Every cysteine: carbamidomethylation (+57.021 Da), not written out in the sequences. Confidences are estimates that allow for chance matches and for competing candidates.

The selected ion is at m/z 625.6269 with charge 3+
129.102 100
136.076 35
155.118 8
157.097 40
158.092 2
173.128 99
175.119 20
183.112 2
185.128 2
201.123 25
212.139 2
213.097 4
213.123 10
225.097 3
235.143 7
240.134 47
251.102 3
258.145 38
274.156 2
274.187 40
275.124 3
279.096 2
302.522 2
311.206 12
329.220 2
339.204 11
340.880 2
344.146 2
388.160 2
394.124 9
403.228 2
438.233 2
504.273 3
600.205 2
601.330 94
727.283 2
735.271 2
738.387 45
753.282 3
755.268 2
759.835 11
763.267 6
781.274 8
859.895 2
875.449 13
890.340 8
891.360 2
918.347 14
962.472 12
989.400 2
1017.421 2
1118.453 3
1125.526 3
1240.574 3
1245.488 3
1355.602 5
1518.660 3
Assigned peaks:
a2 129.102
Imm-Y 136.076
b2 157.097
y1-NH3 158.092
int. VT-CO 173.128
y1 175.119
int. VT-H2O 183.112
int. VT 201.123
int. SH 225.097
b3-H2O 240.134
int. YS 251.102
b3 258.145
y2 274.187
int. HH 275.124
int. YD 279.096
b4-H2O 339.204
int. YSH 388.160
int. YDD 394.124
y3 403.228
y7++ 438.233
y4 504.273
y5 601.330
y6 738.387
y12++ 759.835
y14++ 859.895
y7 875.449
y8 962.472
y9 1125.526
y10 1240.574
y11 1355.602
y12 1518.660
Best match: GVTVYDDYSHHPTEVR
P(correct): 0.99
Lower-ranked matches: n/a
Modified residues: none
Formula: C82H119N23O28
Error: -0.3 ppm
Intensity explained: 86%
Backbone bonds with an ion: 14 of 15
From protein: UDP-N-acetylmuramate--L-alanine ligase (murC, A0AAD3X627)
Residues: 327-342
Observed mass: 1873.859 Da

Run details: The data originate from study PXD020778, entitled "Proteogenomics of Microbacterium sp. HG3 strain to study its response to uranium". Derived from Microbacterium sp. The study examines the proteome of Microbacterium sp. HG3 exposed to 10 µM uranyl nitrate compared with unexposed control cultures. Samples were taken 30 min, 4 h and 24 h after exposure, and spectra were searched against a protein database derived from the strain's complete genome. The sample: strain: HG3. Peptides were produced with trypsin as the protease. The measurements were made on Q Exactive HF.